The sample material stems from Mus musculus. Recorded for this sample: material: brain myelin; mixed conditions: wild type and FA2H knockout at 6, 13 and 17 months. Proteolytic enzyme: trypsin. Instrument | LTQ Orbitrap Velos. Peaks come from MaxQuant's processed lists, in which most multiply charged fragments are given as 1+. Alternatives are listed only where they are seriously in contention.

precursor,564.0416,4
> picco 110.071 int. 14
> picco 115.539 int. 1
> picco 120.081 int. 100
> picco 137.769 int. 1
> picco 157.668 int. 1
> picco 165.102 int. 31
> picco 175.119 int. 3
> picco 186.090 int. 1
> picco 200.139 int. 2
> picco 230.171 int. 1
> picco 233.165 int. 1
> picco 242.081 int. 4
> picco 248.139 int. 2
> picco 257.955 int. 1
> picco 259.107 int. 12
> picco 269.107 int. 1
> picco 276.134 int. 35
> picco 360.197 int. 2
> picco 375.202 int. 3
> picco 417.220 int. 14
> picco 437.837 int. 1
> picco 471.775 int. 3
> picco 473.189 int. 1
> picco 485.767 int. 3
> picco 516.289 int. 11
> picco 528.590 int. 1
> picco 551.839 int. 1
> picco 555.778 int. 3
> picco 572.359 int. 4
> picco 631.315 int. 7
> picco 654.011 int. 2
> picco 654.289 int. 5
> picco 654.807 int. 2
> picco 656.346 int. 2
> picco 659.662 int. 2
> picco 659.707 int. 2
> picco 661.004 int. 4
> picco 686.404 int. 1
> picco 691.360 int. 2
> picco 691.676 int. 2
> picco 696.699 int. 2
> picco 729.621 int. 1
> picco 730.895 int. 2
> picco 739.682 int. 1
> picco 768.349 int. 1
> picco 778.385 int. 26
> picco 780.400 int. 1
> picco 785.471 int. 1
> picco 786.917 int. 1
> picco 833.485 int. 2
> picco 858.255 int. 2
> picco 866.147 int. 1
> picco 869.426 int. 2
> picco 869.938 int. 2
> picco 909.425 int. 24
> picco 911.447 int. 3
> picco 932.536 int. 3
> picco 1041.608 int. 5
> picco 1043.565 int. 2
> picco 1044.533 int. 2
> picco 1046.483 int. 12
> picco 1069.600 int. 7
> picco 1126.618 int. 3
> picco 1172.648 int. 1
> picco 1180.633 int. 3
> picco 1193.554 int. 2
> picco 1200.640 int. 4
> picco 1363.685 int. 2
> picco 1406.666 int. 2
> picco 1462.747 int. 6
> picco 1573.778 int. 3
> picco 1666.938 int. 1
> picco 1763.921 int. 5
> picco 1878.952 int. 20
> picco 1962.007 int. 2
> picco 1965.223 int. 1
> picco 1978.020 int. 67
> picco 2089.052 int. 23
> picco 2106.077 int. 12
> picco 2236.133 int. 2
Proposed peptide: FQVDK(tmt)VNFHMFDVGGQR (0.99)
Chemical formula: C99[13C]4H154N27[15N]O27S; Calculated mass: 2252.1363 Da; Explained intensity: 74%; Backbone bonds with an ion: 14 of 16; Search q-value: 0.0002; Measured neutral mass: 2252.137 Da
Fragment assignments: 110.071 immonium H; 120.081 immonium F; 175.119 y1; 230.171 cleaved tag; 248.139 a2; 259.107 b2-NH3; 269.107 internal HM; 276.134 b2; 360.197 y3; 375.202 b3; 417.220 y4; 516.289 y5; 572.359 internal VDK(tmt); 631.315 y6; 686.404 internal DK(tmt)VN; 778.385 y7; 909.425 y8; 1043.565 b7-NH3; 1044.533 y16-H2O++; 1046.483 y9; 1193.554 y10; 1406.666 y12; 1763.921 y13; 1878.952 y14; 1978.020 y15; 2089.052 y16-NH3; 2106.077 y16